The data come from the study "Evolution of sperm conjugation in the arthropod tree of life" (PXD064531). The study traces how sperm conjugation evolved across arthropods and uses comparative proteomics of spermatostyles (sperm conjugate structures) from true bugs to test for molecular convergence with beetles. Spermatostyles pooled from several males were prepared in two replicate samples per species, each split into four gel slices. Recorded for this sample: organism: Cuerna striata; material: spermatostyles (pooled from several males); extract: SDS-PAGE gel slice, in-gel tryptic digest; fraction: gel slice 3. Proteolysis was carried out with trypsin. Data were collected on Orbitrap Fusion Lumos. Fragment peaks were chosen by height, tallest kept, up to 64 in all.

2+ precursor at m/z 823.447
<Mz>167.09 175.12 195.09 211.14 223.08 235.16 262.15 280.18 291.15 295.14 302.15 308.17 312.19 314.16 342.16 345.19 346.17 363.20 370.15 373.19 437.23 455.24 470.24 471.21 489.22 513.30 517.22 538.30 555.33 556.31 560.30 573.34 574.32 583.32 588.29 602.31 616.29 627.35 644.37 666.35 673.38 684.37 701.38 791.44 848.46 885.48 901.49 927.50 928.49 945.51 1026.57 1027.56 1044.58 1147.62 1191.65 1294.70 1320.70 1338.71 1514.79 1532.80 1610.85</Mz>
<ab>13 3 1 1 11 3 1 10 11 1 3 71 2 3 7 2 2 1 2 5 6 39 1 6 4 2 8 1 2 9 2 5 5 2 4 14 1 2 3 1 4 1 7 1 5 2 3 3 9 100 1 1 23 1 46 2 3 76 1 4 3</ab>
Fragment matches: 175.12 y1 +R; 262.15 y2 +S; 363.20 y3 +T; 573.34 y5 +PL; 644.37 y6 +A; 791.44 y7 +F; 848.46 y8 +G; 945.51 y9 +P; 1044.58 y10 +V; 1191.65 y11 +F; 1338.71 y12 +F; 1532.80 y13 +H[+57.0215]; 308.17 b2 +LH[+57.0215]; 455.24 b3 +F; 602.31 b4 +F; 701.38 b5 +V; 345.19 y3-H2O; 346.17 y3-NH3; 555.33 y5-H2O; 556.31 y5-NH3; 627.35 y6-NH3; 927.50 y9-H2O; 928.49 y9-NH3; 1026.57 y10-H2O; 1027.56 y10-NH3; 1320.70 y12-H2O; 1514.79 y13-H2O; 437.23 b3-H2O; 280.18 a2; 574.32 a4; 673.38 a5; 211.14 int. PL; 295.14 int. FF; 302.15 int. PGF; 312.19 int. PLT; 314.16 int. H[+57.0215]F-CO; 342.16 int. H[+57.0215]F; 373.19 int. PGFA; 470.24 int. PGFAP; 489.22 int. H[+57.0215]FF; 583.32 int. PGFAPL; 588.29 int. H[+57.0215]FFV
Candidates, best first: {"LH[+57.0215]FFVPGFAPLTSR": "good"}
Modifications: carbamidomethylation on H2
Chemical formula: C80H116N20O18
Cleavages seen: 12 of 13
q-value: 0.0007
Source protein: Tubulin beta chain (g.28965, A0A1B6FQ04)
Neutral mass: 1644.879 Da